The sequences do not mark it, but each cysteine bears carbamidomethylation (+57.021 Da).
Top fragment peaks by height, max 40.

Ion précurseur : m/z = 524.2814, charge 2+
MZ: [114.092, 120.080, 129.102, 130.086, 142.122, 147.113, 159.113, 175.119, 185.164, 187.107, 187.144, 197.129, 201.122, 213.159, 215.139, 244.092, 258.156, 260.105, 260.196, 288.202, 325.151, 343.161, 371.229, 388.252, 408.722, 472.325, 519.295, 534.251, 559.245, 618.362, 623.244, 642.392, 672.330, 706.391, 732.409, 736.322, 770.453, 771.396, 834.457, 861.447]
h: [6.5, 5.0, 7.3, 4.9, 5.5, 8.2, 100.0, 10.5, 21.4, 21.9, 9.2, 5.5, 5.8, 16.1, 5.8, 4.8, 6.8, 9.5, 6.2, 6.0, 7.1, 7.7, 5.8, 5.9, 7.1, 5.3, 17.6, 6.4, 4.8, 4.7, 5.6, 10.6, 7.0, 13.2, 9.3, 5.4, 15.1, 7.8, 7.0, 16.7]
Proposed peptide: SVENVMQLK (0.50) or SVENVMQIK (0.50)
Leucine and isoleucine cannot be told apart here.
Observed mass: 1046.548 Da
Assignments, assuming the first:
y1-H2O 129.102
y1-NH3 130.086
y1 147.113
a2 159.113
b2 187.107
int(EN) 244.092
int(MQ) 260.105
y2 260.196
int(VEN-H2O) 325.151
int(VEN) 343.161
y3-NH3 371.229
y3 388.252
y4 519.295
y5 618.362
y6 732.409
y7 861.447

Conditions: The proteins had been digested by trypsin. The measurements used Q Exactive as the mass spectrometer and HCD for fragmentation.